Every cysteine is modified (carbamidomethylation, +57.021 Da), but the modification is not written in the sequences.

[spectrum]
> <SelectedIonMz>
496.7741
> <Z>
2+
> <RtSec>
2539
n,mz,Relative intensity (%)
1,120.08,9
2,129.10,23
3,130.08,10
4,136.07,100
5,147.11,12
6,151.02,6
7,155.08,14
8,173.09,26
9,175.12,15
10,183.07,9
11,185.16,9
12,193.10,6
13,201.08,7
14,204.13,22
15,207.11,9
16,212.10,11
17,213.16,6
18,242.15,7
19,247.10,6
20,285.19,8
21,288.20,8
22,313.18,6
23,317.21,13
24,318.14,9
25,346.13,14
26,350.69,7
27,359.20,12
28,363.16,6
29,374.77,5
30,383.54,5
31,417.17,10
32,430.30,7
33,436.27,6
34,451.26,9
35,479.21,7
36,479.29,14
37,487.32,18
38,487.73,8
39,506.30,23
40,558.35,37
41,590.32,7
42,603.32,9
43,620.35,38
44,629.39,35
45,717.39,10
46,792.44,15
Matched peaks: 147.11 is y1 +K, 204.13 is y2 +G, 317.21 is y3 +L, 430.30 is y4 +L, 487.32 is y5 +G, 558.35 is y6 +A, 629.39 is y7 +A, 792.44 is y8 +Y, 201.08 is b2 +EA, 129.10 is y1-H2O, 130.08 is y1-NH3, 183.07 is b2-H2O, 346.13 is b3-H2O, 417.17 is b4-H2O, 173.09 is a2, 242.15 is int AGL, 313.18 is int AAGL, 136.07 is immonium Y
Putative peptide: EAYAAGLLGK
Confidence: 0.99
Could also be: none close
Precursor mass error: -0.2 ppm | Bond coverage: 8 of 9 | Protein: NADH dehydrogenase [ubiquinone] flavoprotein 1, mitochondrial (At5g08530, Q9FNN5) | Protein's organism: Arabidopsis thaliana | Measured neutral mass: 991.534 Da | Order not shown by the fragments: E1-A2

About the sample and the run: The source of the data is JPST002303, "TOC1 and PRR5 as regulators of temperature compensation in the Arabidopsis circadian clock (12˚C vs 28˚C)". The biological material was derived from Arabidopsis thaliana. Proteolysis was carried out with trypsin. MS2 spectra: HCD, acquired on Orbitrap Exploris 480.